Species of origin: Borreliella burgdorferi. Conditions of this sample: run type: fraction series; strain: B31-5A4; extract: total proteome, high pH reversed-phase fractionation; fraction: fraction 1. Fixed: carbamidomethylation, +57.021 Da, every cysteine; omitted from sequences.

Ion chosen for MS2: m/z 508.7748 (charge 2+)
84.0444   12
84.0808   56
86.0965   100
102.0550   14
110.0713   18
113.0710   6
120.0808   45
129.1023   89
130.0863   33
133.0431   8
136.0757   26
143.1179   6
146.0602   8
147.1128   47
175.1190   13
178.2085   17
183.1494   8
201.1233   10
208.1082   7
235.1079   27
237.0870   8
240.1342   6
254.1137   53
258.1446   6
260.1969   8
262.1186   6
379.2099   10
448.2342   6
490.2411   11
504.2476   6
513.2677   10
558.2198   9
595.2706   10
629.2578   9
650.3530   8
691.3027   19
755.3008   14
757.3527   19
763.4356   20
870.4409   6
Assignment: none found